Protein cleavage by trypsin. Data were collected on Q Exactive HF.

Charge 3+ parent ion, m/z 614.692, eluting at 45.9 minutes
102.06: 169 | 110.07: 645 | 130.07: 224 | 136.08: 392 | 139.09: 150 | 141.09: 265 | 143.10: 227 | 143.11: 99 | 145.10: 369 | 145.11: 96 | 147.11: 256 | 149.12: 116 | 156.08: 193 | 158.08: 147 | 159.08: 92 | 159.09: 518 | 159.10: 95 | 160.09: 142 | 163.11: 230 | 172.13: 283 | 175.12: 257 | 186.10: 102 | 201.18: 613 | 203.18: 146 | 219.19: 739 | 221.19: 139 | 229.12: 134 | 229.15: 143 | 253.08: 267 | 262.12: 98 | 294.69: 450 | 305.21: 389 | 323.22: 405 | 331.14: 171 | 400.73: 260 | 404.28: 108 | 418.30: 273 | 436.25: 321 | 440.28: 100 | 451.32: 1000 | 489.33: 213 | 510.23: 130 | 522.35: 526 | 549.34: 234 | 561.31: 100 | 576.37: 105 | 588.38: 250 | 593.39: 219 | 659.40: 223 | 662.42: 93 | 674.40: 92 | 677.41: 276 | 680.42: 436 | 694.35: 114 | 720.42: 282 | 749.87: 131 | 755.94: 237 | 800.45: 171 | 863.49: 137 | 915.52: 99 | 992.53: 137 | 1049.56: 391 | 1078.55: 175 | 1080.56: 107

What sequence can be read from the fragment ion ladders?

The neutral mass calculated from the precursor m/z 614.692 and charge 3+ is 1841.054 Da.

y-ion series, C-terminus onward, starting at 19.018 (water plus a proton):
y1 451.32: +432.30 = K(+304.21)
y2 522.35: +71.03 = A
y3 593.39: +71.04 = A
y4 680.42: +87.03 = S
MH+ exceeds the last y ion by 1161.64, corresponding to residues left unassigned

b series, reading in from the N-terminus, initial value a proton (1.007):
b1 418.30: +417.29 = L/I with the terminal +304.21
b2 489.33: +71.03 = A
b3 576.37: +87.04 = S
b4 677.41: +101.04 = T
b5 863.49: +186.08 = W
b6 992.53: +129.04 = E
b7 1049.56: +57.03 = G

The complement of y 680.42 lies 113.09 from b 1049.56: L/I

The peptide comes out as [+304.2054]-LASTWEGISAAK[+304.2054], calculated mass 1841.051 Da. Telling L from I takes more than these masses.

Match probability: 99%
Matched peaks:
y1 +K[+304.2054] 451.32
y2 +A 522.35
y3 +A 593.39
y4 +S 680.42
b1 +[+304.2054]-L 418.30
b2 +A 489.33
b3 +S 576.37
b4 +T 677.41
b5 +W 863.49
b6 +E 992.53
b7 +G 1049.56
y4-H2O 662.42
b4-H2O 659.40
immonium E 102.06
immonium W 159.09